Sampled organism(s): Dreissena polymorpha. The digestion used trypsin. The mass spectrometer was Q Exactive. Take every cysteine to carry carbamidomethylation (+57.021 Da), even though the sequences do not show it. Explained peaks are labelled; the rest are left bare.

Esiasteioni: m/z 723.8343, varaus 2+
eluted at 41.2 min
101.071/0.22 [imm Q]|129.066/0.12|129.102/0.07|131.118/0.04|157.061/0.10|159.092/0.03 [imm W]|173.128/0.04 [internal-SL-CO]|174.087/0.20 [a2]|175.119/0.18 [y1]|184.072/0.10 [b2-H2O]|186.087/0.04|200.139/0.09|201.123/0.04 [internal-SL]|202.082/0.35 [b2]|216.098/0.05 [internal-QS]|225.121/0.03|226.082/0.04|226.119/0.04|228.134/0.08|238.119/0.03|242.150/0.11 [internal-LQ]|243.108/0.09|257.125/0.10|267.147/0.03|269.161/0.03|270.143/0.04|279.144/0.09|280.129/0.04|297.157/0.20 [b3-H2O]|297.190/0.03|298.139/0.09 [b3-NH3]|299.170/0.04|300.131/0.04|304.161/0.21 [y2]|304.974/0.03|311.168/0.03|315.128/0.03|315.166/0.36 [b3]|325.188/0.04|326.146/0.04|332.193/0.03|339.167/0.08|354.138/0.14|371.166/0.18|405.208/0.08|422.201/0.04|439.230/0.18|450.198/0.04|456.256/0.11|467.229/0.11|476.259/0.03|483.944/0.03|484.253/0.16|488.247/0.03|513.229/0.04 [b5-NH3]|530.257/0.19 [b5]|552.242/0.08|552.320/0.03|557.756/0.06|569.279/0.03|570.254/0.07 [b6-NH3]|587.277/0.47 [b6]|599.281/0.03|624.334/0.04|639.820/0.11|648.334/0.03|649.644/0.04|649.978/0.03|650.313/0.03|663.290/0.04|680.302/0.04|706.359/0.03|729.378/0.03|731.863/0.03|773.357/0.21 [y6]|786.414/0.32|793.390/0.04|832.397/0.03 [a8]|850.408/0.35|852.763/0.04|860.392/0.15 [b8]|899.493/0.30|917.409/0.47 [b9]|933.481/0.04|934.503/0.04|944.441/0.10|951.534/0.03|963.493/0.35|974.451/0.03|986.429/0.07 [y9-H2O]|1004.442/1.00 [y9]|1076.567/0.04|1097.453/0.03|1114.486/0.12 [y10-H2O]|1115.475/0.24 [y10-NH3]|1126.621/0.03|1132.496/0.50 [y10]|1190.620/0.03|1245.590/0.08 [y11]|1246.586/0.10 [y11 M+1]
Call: NSLQSGSWGPEER
Assignment confidence: 99%
Alternative assignments: nothing close
PTMs: none
Theoretical neutral mass: 1445.6535 Da
Share of listed intensity explained: 54%
Bond coverage: 10 of 12
Neutral mass: 1445.654 Da
Probably mixed in: AGQNIIGLQM[Oxidation]GSNK/2 at m/z 723.87, with 129.066 = b2, 257.125 = b3, 371.166 = b4, 405.208 = y4, 484.253 = b5, 552.242 = y5, 680.302 = y6, 793.390 = y7, 850.408 = y8, 963.493 = y9, 1190.620 = y11